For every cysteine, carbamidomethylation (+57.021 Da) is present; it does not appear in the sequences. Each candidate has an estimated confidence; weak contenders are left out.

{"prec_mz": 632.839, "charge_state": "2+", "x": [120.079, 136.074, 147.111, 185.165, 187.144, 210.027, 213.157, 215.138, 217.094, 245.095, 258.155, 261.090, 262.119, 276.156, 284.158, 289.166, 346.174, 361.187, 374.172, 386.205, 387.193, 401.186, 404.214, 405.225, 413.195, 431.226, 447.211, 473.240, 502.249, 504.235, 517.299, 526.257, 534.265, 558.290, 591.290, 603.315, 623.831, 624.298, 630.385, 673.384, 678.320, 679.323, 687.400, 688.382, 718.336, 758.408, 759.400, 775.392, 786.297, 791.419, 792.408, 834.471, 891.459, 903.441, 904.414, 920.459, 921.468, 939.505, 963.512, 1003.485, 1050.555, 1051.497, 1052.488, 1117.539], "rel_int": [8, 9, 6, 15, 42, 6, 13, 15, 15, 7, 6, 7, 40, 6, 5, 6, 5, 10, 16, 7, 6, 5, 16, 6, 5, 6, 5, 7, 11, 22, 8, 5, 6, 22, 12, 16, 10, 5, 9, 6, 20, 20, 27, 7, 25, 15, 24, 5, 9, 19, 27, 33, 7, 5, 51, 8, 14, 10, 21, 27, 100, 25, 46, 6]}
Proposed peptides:
1. TLSEFGLIQEK | highly likely, 90%
Modifications: none | Molecular formula: C57H93N13O19 | Calculated mass: 1263.6711 Da | Bonds covered: 9 of 10 | Order not fixed by the main ion series: T1-L2
Annotation:
y(1) 147.111
y(2) 276.156
y(3) 404.214
y(4) 517.299
y(5) 630.385
y(6) 687.400
y(7) 834.471
y(8) 963.512
y(9) 1050.555
b(2) 215.138
y(3)-H2O 386.205
y(3)-NH3 387.193
b(3)-H2O 284.158
b(4)-H2O 413.195
a(2) 187.144
precursor-H2O^2+ 623.831
imm(F) 120.079

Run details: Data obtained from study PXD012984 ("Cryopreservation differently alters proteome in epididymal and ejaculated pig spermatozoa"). Organism: Sus scrofa domesticus. The study compares the proteome of fresh and frozen-thawed boar spermatozoa taken from the cauda epididymis and from the ejaculate of the same boars, which differ in how well they survive freezing. Four sperm sources (fresh and frozen-thawed, epididymal and ejaculated) were quantified by SWATH with three technical replicates each. Sample conditions: material: spermatozoa. Digestion of the proteins employed trypsin. The instrument was TripleTOF 5600.